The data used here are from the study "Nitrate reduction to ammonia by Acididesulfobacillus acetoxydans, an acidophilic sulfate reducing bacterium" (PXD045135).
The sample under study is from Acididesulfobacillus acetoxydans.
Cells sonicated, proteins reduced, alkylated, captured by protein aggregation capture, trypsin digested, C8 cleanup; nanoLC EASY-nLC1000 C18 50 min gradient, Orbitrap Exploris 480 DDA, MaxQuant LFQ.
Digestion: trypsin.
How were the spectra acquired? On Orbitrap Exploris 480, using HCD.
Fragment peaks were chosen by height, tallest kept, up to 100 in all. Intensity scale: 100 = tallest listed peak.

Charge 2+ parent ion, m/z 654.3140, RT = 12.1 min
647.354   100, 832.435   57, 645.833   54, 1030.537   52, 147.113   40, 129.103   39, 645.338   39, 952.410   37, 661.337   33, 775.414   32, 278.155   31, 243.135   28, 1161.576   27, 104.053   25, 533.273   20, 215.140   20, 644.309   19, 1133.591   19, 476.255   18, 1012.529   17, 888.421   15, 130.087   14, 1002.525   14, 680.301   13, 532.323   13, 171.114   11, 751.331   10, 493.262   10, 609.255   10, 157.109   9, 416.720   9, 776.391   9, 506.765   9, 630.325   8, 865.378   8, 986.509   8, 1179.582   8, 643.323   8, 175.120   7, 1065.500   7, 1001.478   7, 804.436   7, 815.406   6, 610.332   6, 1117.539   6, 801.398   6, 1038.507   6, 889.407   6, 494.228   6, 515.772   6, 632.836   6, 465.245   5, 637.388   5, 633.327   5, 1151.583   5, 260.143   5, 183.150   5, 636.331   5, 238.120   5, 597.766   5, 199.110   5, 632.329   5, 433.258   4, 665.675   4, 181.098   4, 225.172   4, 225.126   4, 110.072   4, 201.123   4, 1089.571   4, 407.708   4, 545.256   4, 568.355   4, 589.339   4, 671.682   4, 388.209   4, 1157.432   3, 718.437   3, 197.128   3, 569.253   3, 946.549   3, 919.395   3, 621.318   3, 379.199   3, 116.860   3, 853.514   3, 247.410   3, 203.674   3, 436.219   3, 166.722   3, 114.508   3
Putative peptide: ELISNAADAM(ox)EK (confidence 0.99)
Bond coverage: 8 of 11 | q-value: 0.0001 | Source protein: Chaperone protein HtpG (htpG, A0A8S0XBU3) | Position in protein: 35-46 | Protein's organism: Acididesulfobacillus acetoxydans | Neutral mass: 1306.613 Da | Residues whose order the peaks leave open: E1-L2, A9-E11
Annotation: y1 at 147.113, y4 at 494.228, y5 at 609.255, y6 at 680.301, y7 at 751.331, y8 at 865.378, y9 at 952.410, y10 at 1065.500, b2 at 243.135, y1-H2O at 129.103, y1-NH3 at 130.087, y5-CH4SO at 545.256, b2-H2O at 225.126, b6-H2O at 610.332, a2 at 215.140, immonium M at 104.053